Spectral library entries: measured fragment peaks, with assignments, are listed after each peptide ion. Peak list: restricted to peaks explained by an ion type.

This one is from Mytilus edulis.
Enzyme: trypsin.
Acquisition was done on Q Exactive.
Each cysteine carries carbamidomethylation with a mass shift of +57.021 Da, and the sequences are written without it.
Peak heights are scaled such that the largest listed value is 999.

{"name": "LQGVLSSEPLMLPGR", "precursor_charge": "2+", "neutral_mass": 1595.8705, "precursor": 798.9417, "ms2": [[1355.737, 678, "y13"], [1298.713, 137, "y12"], [1199.643, 979, "y11"], [1086.556, 999, "y10"], [999.531, 445, "y9"], [912.491, 63, "y8"], [783.453, 858, "y7"], [573.319, 45, "y5"], [442.276, 194, "y4"], [398.238, 185, "b4"], [370.244, 139, "a4"], [340.186, 130, "int. EPL"], [329.192, 387, "y3"], [312.164, 58, "y3-NH3"], [299.171, 527, "b3"], [285.154, 149, "int. QGV"], [282.142, 54, "b3-NH3"], [242.149, 361, "b2"], [227.101, 56, "int. EP"], [225.122, 139, "b2-NH3"], [217.081, 51, "int. SE"], [211.143, 134, "int. PL"], [201.123, 49, "int. LS"], [199.106, 48, "int. EP-CO"], [186.087, 127, "int. QG"], [183.148, 137, "int. PL-CO"], [175.118, 68, "y1"]]}
ID confidence: confident

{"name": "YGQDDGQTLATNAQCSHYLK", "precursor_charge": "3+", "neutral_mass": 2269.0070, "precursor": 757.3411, "ms2": [[1506.738, 191, "y13"], [1405.697, 306, "y12"], [1292.598, 999, "y11"], [1275.580, 237, "y11-NH3"], [1274.581, 173, "y11-H2O"], [1221.561, 884, "y10"], [1204.536, 194, "y10-NH3"], [1120.516, 711, "y9"], [1031.440, 128, "b10-H2O"], [1006.474, 674, "y8"], [935.433, 450, "y7"], [918.413, 242, "y7-NH3"], [917.417, 130, "y7-H2O"], [865.323, 179, "b8"], [847.313, 274, "b8-H2O"], [807.380, 611, "y6"], [754.365, 132, "y13++ 13C"], [753.867, 129, "y13++"], [647.338, 290, "y5"], [646.798, 125, "y11++"], [579.201, 132, "b5"], [560.315, 294, "y4"], [548.186, 128, "int. CSHY"], [423.259, 313, "y3"], [416.139, 157, "int. GQDD"], [349.149, 199, "b3"], [301.130, 879, "int. HY"], [287.133, 197, "int. GQT"], [269.122, 192, "int. GQT-H2O"], [260.195, 130, "y2"], [221.091, 253, "b2"], [215.137, 178, "int. TL"], [193.096, 185, "a2"], [187.144, 180, "int. TL-CO"], [186.087, 220, "int. GQ"]]}
ID confidence: confident

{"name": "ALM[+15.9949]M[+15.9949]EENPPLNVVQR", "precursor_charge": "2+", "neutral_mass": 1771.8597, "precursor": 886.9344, "ms2": [[1377.698, 47, "y12-CH4SO"], [1294.656, 95, "y11"], [1165.639, 182, "y10"], [1036.582, 254, "y9"], [922.544, 999, "y8"], [905.522, 41, "y8-NH3"], [825.487, 216, "y7"], [615.354, 109, "y5"], [608.239, 51, "b5"], [553.158, 32, "int. M[+15.9949]M[+15.9949]EE"], [501.311, 47, "y4"], [461.775, 48, "y8++"], [424.121, 37, "int. M[+15.9949]M[+15.9949]E"], [402.246, 52, "y3"], [332.162, 97, "b3"], [303.177, 40, "y2"], [295.077, 33, "int. M[+15.9949]M[+15.9949]"], [277.086, 31, "int. M[+15.9949]E"], [185.128, 25, "b2"], [175.119, 117, "y1"]]}
ID confidence: confident